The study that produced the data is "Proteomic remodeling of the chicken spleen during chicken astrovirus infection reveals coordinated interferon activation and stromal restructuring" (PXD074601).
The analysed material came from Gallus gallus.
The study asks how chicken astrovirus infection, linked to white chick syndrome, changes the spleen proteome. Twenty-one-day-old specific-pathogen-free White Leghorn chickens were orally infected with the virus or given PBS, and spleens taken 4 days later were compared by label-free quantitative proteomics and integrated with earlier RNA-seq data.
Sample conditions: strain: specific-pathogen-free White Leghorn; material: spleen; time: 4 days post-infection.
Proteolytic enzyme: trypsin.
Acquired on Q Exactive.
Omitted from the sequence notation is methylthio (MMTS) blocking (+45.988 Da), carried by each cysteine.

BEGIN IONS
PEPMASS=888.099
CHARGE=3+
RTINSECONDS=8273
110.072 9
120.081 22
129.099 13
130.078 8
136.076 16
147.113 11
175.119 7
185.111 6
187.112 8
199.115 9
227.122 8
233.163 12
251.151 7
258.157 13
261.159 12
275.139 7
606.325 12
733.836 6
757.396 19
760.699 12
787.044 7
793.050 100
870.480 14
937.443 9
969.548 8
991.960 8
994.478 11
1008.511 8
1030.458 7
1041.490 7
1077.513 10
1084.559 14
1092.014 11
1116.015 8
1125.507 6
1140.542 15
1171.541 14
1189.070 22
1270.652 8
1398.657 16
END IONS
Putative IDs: {"WVPPTVDELYYLRPPAEMDNEK": 0.90}
Mods: none; Molecular formula: C122H180N28O37S; Explained intensity: 43%; Bonds covered: 7 of 21; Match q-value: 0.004; From protein: NADH dehydrogenase [ubiquinone] 1 alpha subcomplex subunit 13 (NDUFA13, A0A1D5P179); Species: Gallus gallus
Peaks accounted for:
Imm-Y 136.076
y(1) 147.113
a(2) 258.157
y(19) 3+ 760.699
y(20) 3+ 793.050
y(16) 2+ 991.960
y(9) 1030.458
y(17) 2+ 1041.490
y(18) 2+ 1092.014
y(19) 2+ 1140.542
y(20) 2+ 1189.070